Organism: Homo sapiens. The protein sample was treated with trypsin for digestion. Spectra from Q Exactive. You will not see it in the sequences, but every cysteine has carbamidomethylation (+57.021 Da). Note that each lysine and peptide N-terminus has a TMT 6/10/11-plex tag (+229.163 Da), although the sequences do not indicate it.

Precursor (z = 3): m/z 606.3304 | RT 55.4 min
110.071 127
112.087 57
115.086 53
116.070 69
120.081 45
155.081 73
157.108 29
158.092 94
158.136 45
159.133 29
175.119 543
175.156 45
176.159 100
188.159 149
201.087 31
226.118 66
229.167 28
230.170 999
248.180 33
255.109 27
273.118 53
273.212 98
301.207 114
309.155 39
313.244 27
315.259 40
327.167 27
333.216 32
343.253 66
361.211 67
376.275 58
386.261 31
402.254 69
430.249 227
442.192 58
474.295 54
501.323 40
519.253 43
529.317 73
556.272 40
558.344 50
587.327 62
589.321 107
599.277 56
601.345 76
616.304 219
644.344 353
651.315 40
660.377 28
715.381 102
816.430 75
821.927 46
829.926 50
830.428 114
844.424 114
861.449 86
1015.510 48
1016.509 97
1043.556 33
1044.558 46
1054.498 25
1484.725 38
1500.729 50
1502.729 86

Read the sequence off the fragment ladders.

Precursor m/z = 606.3304, charge = 3+, neutral mass = 1815.969 Da.

Reading from the C-terminal end, the y series starts at water plus a proton (19.018):
y1 175.119: +156.101 = R
y? 519.253: +344.134 = residues left unassigned
y? 616.304: +97.051 = P
The last y ion falls 1200.67 short of MH+, which corresponds to residues left unassigned

The b series is read from the N-terminus and starts from a proton (1.007):
b1 301.207: +300.200 = A with the terminal +229.16
b2 430.249: +129.042 = E
b3 529.317: +99.068 = V
b4 644.344: +115.027 = D
b5 715.381: +71.037 = A
b6 844.424: +129.043 = E

The complement of y 616.304 lies 357.26 from b 844.424: K(+229.16)

Putting the steps together: AEVDAEKP[344.134]R. This is not a full sequence.

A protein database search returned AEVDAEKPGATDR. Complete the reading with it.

344.134 Da is GATD, whose residues add up to 344.133.
The peptide's calculated mass is 1815.973 Da.

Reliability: almost certain, 99%
Peaks accounted for:
175.119 → y1
519.253 → y5
616.304 → y6
587.327 → y9²⁺
301.207 → b1
430.249 → b2
529.317 → b3
644.344 → b4
715.381 → b5
844.424 → b6
601.345 → b7²⁺
157.108 → y1-H2O
158.092 → y1-NH3
273.118 → y2-NH3
599.277 → y6-NH3
273.212 → a1
402.254 → a2
501.323 → a3
816.430 → a6
155.081 → internal-PG
201.087 → internal-AE
226.118 → internal-PGA
327.167 → internal-PGAT
442.192 → internal-PGATD
558.344 → internal-AEK
112.087 → imm R-NH3
230.170 → cleaved tag